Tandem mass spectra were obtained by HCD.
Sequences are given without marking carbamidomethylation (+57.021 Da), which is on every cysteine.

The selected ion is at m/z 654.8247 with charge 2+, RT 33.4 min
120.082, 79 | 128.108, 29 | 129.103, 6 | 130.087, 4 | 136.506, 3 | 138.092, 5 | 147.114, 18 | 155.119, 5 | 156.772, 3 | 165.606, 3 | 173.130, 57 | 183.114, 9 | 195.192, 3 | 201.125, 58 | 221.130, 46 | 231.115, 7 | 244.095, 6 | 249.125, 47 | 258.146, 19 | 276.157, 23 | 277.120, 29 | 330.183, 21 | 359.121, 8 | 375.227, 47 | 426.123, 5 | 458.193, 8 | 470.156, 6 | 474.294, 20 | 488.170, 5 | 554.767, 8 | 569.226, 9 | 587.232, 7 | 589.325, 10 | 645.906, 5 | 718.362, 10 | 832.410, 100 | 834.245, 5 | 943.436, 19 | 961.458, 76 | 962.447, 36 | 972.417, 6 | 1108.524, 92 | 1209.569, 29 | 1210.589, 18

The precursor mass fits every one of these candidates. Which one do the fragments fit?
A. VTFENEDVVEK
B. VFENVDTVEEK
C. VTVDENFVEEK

Option A: VTFENEDVVEK. Tally of matched b and y ions: 12 for A, 3 for B and 6 for C.

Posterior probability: 99%
Annotated peaks: {"y1": 147.114, "y2": 276.157, "y3": 375.227, "y4": 474.294, "y5": 589.325, "y6": 718.362, "y7": 832.410, "y8": 961.458, "y9": 1108.524, "y9 2+": 554.767, "y10": 1209.569, "b2": 201.125, "y1-H2O": 129.103, "y1-NH3": 130.087, "y2-H2O": 258.146, "y8-H2O": 943.436, "b2-H2O": 183.114, "b3-H2O": 330.183, "a2": 173.130, "internal TF-CO": 221.130, "internal TF-H2O": 231.115, "internal EN": 244.095, "internal TF": 249.125, "internal FE": 277.120, "internal NED": 359.121, "internal NEDV": 458.193, "imm. F": 120.082}